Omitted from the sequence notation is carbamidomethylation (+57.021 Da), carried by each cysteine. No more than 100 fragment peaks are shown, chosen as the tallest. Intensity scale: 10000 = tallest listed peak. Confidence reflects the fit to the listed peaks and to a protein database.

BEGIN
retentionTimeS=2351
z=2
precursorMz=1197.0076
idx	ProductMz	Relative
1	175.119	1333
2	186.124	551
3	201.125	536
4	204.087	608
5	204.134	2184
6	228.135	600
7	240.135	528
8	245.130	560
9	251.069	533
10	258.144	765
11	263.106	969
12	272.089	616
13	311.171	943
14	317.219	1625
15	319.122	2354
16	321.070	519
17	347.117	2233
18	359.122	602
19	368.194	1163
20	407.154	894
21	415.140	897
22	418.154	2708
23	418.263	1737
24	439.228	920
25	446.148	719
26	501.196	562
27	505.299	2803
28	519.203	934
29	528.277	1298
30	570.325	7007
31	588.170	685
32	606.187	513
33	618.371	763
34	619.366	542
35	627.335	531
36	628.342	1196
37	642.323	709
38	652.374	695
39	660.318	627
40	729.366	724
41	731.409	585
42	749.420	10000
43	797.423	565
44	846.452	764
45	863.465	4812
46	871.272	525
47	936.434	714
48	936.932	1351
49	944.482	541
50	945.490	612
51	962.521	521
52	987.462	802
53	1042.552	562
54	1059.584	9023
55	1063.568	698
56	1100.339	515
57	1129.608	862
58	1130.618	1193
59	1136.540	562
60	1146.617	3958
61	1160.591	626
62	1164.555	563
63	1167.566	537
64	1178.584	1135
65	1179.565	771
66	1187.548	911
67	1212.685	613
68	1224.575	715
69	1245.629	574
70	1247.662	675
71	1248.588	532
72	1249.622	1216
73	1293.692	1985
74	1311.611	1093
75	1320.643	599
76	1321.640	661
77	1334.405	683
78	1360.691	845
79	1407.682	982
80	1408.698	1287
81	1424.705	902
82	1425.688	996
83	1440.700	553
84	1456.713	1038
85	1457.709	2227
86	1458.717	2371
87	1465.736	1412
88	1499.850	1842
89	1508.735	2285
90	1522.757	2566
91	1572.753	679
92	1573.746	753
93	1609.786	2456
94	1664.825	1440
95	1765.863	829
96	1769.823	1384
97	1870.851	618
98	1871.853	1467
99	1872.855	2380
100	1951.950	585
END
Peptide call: DSSSSCCSGGDFSPVNPFSTLGK [almost certain]
Modified residues: only the fixed ones
Mass error: +2.5 ppm
Explained intensity: 43%
Backbone bonds with an ion: 16 of 22
From protein: Fibrinogen C-terminal domain-containing protein (pdam_00018067, A0A3M6USX8)
Precursor neutral mass: 2392.001 Da
Assignments:
y2 204.134
y3 317.219
y4 418.263
y5 505.299
y6 652.374
y7 749.420
y8 863.465
y9 962.521
y10 1059.584
y11 1146.617
y12 1293.692
y13 1408.698
y14 1465.736
y15 1522.757
y16 1609.786
y17 1769.823
b11 1100.339
y2-18 186.124
y7-18 731.409
y10-17 1042.552
b3-18 272.089
b4-18 359.122
b5-18 446.148
b6-18 606.187
internal-PF 245.130
internal-PVN 311.171
internal-CC 321.070
internal-GDFS 407.154
internal-PVNPFS 642.323

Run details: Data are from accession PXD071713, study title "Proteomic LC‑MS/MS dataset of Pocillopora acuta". The biological source of the sample is Pocillopora acuta. Protease: trypsin. Mass spectrometer Q Exactive HF, fragmentation HCD.